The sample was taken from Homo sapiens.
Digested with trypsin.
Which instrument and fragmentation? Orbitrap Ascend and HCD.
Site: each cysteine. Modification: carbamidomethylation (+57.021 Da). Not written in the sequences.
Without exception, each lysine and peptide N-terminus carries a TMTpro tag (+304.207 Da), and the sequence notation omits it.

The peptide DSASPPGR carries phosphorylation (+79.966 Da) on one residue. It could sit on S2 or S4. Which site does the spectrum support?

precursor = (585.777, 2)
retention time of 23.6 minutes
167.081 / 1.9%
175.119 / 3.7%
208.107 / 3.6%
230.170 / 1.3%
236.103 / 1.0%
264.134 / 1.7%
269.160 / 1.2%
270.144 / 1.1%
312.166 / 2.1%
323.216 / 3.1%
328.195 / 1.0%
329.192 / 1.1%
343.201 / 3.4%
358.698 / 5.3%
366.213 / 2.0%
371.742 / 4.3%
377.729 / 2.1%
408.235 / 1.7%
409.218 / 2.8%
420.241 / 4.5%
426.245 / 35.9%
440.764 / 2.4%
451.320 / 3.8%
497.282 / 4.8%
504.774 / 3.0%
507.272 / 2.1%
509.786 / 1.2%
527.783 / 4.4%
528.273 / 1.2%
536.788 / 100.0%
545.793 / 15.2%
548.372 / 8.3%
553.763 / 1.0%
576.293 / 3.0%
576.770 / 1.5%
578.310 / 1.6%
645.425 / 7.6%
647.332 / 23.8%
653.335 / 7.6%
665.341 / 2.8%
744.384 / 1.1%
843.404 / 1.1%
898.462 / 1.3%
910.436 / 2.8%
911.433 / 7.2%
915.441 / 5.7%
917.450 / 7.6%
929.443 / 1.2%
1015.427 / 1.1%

Site assignment: S4 (DSAS(ph)PPGR). Placement on S4 fits b2 at 507.272 and b3 at 578.310; placement on S2 does not.

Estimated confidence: secure
Ions assigned:
| m/z | ion |
|---|---|
| 175.119 | y1 |
| 312.166 | y3-NH3 |
| 329.192 | y3 |
| 408.235 | y4-H2O |
| 409.218 | y4-NH3 |
| 420.241 | b1 |
| 426.245 | y4 |
| 507.272 | b2 |
| 536.788 | p-H3PO4²⁺ |
| 576.770 | p-H2O²⁺ |
| 578.310 | b3 |
| 647.332 | b4-H3PO4 |
| 653.335 | y7-H3PO4 |
| 744.384 | b5-H3PO4 |
| 898.462 | b7-H3PO4 |